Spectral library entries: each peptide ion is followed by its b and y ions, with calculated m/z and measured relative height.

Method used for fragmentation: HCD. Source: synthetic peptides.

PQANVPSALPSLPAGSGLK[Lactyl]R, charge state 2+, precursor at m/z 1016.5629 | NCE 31
175.119	439	y1
226.119	570	b2
297.156	469	b3
411.199	446	b4
510.267	999	b5
545.341	20	y4
607.320	65	b6
632.373	12	y5
694.352	31	b7
760.431	32	y7
761.933	35	y15²⁺
765.389	99	b8
811.467	20	y16²⁺
857.484	273	y8
878.473	170	b9
970.568	23	y9
1057.600	27	y10
1062.558	66	b11
1154.653	608	y11
1175.642	40	b12
1267.737	89	y12
1338.774	47	y13
1343.732	10	b14
1425.806	21	y14
1522.859	860	y15
1621.927	51	y16
1807.007	7	y18

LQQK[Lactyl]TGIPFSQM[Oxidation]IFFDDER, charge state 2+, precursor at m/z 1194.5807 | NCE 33
175.119	999	y1
242.150	575	b2
304.162	669	y2
370.208	242	b3
419.188	280	y3
570.325	133	b4
681.284	178	y5
828.352	241	y6
941.436	229	y7
1547.683	945	y12

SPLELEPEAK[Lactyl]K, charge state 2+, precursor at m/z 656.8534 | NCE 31
147.113	452	y1
185.092	482	b2
298.176	462	b3
322.684	27	y5²⁺
347.229	241	y2
418.266	120	y3
427.219	700	b4
540.303	128	b5
547.309	26	y4
613.337	176	y10²⁺
644.361	999	y5
669.345	226	b6
766.398	12	b7
773.404	313	y6
886.488	391	y7
895.441	13	b8
1015.531	505	y8
1128.615	346	y9

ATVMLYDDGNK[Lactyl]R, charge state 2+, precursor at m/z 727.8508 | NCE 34
173.092	95	b2
175.119	139	y1
272.160	217	b3
375.235	31	y2
403.201	97	b4
470.212	15	y7²⁺
489.278	19	y3
516.285	15	b5
546.299	436	y4
661.326	354	y5
776.353	452	y6
939.417	999	y7
1052.501	606	y8
1183.541	413	y9
1282.610	64	y10

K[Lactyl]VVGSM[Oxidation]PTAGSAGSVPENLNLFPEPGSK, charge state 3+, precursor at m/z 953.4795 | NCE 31
147.113	173	y1
272.160	59	b5²⁺
291.166	58	y3
300.192	202	b2
388.219	999	y4
399.260	198	b3
444.728	31	b8²⁺
480.247	53	b9²⁺
508.758	100	b10²⁺
517.262	53	y5
551.301	22	y10²⁺
552.274	225	b11²⁺
614.314	814	y6
616.303	132	b13²⁺
690.349	330	b6
721.370	96	y13²⁺
761.383	401	y7
874.467	70	y8
921.965	35	y18²⁺
959.487	80	b9
988.510	133	y9
1016.508	55	b10
1049.528	44	b21²⁺
1101.594	47	y10
1103.540	35	b11
1158.562	38	y23²⁺
1215.637	86	y11
1231.599	15	b13
1318.631	4	b14
1344.679	11	y12
1356.663	18	b27²⁺
1441.732	505	y13
1684.854	19	y16

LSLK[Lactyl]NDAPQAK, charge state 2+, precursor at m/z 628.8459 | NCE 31
147.113	62	y1
201.123	119	b2
218.150	81	y2
314.207	67	b3
315.166	34	y6²⁺
407.719	4	b7²⁺
443.261	273	y4
472.246	70	y8²⁺
514.298	138	y5
520.275	7	b9²⁺
528.788	39	y9²⁺
572.304	26	y10²⁺
628.366	999	b5
743.368	254	y7
814.430	7	b7
911.483	3	b8
943.484	150	y8
1039.542	9	b9
1056.568	74	y9
1143.600	25	y10

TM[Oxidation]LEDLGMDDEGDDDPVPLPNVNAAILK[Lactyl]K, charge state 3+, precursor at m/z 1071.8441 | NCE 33
147.113	77	y1
249.090	189	b2
347.229	172	y2
362.174	100	b3
460.313	195	y3
491.217	90	b4
570.343	945	y10²⁺
573.397	111	y4
606.244	162	b5
626.885	52	y11²⁺
644.434	141	y5
675.411	168	y12²⁺
715.471	117	y6
719.328	132	b6
776.349	66	b7
829.514	284	y7
907.390	63	b8
928.583	172	y8
1022.417	43	b9
1042.625	146	y9
1137.444	50	b10
1139.678	999	y10
1252.762	46	y11
1266.486	46	b11
1349.815	864	y12
1668.589	122	b15

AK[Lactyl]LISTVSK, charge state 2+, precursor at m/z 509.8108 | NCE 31
147.113	256	y1
234.145	322	y2
272.160	982	b2
333.213	79	y3
385.245	317	b3
434.261	79	y4
474.292	267	y8²⁺
498.329	24	b4
521.293	425	y5
585.361	5	b5
634.377	509	y6
686.408	2	b6
747.461	999	y7
785.477	19	b7
947.577	30	y8

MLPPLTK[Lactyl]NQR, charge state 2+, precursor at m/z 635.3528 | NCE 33
175.119	99	y1
245.132	41	b2
342.185	31	b3
417.220	15	y3
439.237	12	b4
464.764	266	y7²⁺
513.291	999	y8²⁺
617.337	29	y4
718.384	106	y5
831.468	91	y6
928.521	313	y7
1025.574	220	y8

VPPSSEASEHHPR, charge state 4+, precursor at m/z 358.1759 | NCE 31
136.589	49	y2²⁺
175.119	999	y1
197.128	38	b2
205.119	16	y3²⁺
254.793	19	y6³⁺
272.172	592	y2
273.648	81	y4²⁺
294.181	2	b3
381.213	33	b4
381.686	69	y6²⁺
409.231	73	y3
411.858	31	y11³⁺
417.204	119	y7²⁺
444.209	89	y12³⁺
468.245	23	b5
481.726	27	y8²⁺
525.242	18	y9²⁺
546.290	33	y4
568.758	34	y10²⁺
597.288	51	b6
617.284	32	y11²⁺
762.364	22	y6
833.401	4	y7

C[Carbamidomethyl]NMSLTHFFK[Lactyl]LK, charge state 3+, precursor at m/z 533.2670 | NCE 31
147.113	750	y1
260.197	318	y2
304.194	10	y4²⁺
377.729	104	y5²⁺
446.258	887	y6²⁺
460.313	498	y3
496.782	612	y7²⁺
553.324	426	y8²⁺
596.840	967	y9²⁺
607.381	657	y4
662.360	635	y10²⁺
719.382	225	y11²⁺
754.450	999	y5
891.509	395	y6
992.556	373	y7
1105.641	80	y8
1192.672	93	y9